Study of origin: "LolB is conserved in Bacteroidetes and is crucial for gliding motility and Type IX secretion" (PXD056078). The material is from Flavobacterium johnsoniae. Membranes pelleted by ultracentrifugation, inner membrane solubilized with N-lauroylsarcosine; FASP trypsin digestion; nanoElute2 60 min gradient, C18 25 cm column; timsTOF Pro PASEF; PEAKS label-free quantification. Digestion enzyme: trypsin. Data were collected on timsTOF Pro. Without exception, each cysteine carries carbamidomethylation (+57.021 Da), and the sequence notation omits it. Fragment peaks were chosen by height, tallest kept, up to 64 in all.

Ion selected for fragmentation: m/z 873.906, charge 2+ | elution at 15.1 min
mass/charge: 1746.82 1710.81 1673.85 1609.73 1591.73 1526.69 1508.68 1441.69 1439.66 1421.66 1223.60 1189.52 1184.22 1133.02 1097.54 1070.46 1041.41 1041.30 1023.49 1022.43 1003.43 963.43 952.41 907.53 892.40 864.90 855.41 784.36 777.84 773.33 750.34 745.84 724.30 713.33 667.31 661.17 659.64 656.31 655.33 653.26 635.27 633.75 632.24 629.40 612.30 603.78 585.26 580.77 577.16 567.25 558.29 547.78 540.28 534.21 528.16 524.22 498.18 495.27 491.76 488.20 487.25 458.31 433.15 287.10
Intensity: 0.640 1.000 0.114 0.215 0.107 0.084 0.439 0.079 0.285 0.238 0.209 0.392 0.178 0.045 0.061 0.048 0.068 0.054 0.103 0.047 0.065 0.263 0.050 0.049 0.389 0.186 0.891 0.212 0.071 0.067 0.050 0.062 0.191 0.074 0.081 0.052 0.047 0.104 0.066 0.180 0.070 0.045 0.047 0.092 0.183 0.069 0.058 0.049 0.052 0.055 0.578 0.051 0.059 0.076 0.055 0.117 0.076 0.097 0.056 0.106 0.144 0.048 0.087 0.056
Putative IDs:
  KAEGTAPEAPAAESESTT [0.99]
Modifications: none
Theoretical neutral mass: 1745.7956 Da
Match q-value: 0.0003
Organism: Flavobacterium johnsoniae
Observed mass: 1745.797 Da
Residues whose order the peaks leave open: K1-T5, P7-E8, P10-A11, S14-E15
Ion assignments:
- int ESES, 433.15
- b5, 487.25
- y5, 524.22
- b6-H2O, 540.28
- b12++, 547.78
- b6, 558.29
- b13-NH3++, 603.78
- b13++, 612.30
- y6, 653.26
- y7, 724.30
- b9, 855.41
- p-H2O++, 864.90
- y9, 892.40
- y10, 963.43
- b11, 1023.49
- y12, 1189.52
- b13, 1223.60
- b15-H2O, 1421.66
- b15, 1439.66
- b16-H2O, 1508.68
- b16, 1526.69
- b17-H2O, 1609.73